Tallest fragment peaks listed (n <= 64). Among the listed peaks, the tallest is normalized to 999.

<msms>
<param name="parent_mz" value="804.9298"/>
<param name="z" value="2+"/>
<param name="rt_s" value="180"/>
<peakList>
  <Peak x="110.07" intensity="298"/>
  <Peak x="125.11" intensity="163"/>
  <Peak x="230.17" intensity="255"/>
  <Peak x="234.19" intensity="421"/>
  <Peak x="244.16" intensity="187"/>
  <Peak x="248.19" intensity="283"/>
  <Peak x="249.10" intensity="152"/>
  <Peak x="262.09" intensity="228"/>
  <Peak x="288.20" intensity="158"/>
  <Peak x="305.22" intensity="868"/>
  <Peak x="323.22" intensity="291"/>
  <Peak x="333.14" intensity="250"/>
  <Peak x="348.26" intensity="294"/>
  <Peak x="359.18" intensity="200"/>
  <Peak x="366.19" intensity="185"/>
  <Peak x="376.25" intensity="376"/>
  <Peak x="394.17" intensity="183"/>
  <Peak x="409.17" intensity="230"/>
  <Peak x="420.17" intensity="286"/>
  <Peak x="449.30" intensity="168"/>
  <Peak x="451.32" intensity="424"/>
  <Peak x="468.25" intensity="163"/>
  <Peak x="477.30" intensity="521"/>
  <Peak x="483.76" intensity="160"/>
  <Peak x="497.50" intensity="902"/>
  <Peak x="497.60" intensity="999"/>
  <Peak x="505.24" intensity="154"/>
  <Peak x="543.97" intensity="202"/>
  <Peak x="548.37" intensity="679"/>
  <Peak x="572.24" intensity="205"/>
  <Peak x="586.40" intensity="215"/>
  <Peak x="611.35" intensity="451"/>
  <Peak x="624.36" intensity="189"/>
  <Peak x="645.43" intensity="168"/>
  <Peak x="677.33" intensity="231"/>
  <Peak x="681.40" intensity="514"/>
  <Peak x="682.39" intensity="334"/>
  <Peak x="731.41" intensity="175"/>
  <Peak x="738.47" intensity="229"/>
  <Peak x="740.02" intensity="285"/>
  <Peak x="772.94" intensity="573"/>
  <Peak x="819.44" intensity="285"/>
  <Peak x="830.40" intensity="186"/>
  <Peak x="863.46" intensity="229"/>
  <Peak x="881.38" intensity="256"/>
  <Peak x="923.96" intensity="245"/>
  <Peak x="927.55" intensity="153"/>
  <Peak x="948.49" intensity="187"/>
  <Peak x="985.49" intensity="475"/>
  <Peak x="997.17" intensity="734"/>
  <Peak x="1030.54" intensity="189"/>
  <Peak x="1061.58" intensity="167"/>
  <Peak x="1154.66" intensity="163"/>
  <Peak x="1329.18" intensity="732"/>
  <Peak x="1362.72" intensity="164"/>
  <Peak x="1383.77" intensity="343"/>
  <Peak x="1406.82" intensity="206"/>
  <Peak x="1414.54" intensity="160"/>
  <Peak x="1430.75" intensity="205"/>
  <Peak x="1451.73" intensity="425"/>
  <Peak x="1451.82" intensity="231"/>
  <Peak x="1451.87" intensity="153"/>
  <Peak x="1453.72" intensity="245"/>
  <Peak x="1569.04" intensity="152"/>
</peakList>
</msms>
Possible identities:
* (+304.21)-ATFTC(+57.02)SGEK(+304.21), probability 35%
Observed mass: 1607.845 Da
Fragment matches:
- b1, 376.25
- a2, 449.30
- y1, 451.32
- b2, 477.30
- b3, 624.36
- y6, 985.49

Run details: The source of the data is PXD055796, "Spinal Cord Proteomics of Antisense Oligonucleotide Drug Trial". Sample organism: Homo sapiens. Proteins were subjected to digestion with trypsin. Fragmentation by HCD; spectra measured on Orbitrap Astral.